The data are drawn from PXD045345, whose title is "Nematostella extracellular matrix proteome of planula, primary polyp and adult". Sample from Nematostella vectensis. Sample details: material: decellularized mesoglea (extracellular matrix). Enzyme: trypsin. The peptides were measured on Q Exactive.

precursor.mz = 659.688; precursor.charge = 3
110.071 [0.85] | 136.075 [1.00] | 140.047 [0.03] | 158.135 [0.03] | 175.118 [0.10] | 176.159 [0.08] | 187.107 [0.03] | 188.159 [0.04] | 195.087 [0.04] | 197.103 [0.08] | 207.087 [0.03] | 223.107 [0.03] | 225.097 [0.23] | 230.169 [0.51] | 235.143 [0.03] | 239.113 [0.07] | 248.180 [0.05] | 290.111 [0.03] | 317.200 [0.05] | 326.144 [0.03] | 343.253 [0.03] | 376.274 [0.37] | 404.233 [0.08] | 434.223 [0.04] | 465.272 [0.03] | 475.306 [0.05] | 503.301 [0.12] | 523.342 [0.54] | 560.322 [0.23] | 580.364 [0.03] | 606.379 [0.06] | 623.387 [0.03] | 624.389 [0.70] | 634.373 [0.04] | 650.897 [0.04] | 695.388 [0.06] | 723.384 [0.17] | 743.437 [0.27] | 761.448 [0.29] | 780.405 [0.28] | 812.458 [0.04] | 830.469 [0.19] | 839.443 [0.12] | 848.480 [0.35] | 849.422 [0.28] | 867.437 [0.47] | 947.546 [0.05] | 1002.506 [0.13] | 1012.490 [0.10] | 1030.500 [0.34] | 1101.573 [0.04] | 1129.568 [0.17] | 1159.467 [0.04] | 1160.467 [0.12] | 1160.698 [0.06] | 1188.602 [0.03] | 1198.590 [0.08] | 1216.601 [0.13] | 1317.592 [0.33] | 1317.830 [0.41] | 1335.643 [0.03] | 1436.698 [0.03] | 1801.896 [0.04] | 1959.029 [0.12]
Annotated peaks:
m/z 376.274: y1
m/z 523.342: y2
m/z 624.389: y3
m/z 761.448: y4
m/z 848.480: y5
m/z 947.546: y6
m/z 317.200: b1
m/z 404.233: b2
m/z 503.301: b3
m/z 560.322: b4
m/z 723.384: b5
m/z 780.405: b6
m/z 867.437: b7
m/z 1030.500: b8
m/z 1129.568: b9
m/z 1216.601: b10
m/z 606.379: y3-18
m/z 743.437: y4-18
m/z 830.469: y5-18
m/z 465.272: y6-18(2+)
m/z 849.422: b7-18
m/z 1012.490: b8-18
m/z 1198.590: b10-18
m/z 1335.643: b11-18
m/z 1436.698: b12-18
m/z 475.306: a3
m/z 695.388: a5
m/z 839.443: a7
m/z 1002.506: a8
m/z 1101.573: a9
m/z 1188.602: a10
m/z 187.107: internal SV
m/z 197.103: internal SH-28
m/z 207.087: internal SH-18
m/z 225.097: internal SH
m/z 239.113: internal HT
m/z 326.144: internal SHT
m/z 110.071: immonium H
m/z 136.075: immonium Y
m/z 230.169: whole tag
Proposed peptides:
- (+229.16)-SSVGYGSYVSHTFK(+229.16): 0.99
Modifications: a TMT 6/10/11-plex tag on the N-terminus and a TMT 6/10/11-plex tag on K14 | Elemental formula: C85[13C]8H139N19[15N]2O26 | Monoisotopic mass: 1976.0409 Da | Bond coverage: 13 of 13 | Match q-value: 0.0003